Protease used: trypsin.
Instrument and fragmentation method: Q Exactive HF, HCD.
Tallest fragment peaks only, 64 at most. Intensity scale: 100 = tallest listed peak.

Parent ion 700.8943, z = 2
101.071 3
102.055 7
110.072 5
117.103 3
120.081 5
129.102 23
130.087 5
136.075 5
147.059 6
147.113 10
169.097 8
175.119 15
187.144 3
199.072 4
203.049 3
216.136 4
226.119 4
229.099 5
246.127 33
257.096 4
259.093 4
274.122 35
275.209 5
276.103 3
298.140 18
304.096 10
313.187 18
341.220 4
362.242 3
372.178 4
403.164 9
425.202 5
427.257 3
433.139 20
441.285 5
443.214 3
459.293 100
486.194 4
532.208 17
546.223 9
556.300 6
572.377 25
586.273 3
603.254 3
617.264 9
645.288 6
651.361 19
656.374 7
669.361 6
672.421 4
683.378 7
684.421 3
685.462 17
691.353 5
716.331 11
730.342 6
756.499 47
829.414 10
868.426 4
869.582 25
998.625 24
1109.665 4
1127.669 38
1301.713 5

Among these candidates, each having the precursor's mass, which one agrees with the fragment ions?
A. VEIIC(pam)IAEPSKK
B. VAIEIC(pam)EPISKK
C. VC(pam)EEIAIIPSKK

The answer is C. Matched fragment ions of the b and y series: 6 for A, 7 for B and 18 for C.

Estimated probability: 90%
Interpreted peaks:
102.055	imm E
129.102	y1-H2O
130.087	y1-NH3
147.113	y1
216.136	int(SK)
246.127	a2
259.093	int(EE)
274.122	b2
275.209	y2
276.103	int(C(pam)E-CO)
304.096	int(C(pam)E)
313.187	int(PSK)
362.242	y3
372.178	int(EEI)
403.164	b3
427.257	int(EIAI)
433.139	int(C(pam)EE)
441.285	y4-H2O
443.214	int(EEIA)
459.293	y4
532.208	b4
546.223	int(C(pam)EEI)
572.377	y5
645.288	b5
651.361	y11++
685.462	y6
716.331	b6
756.499	y7
829.414	b7
869.582	y8
998.625	y9
1109.665	y10-H2O
1127.669	y10
1301.713	y11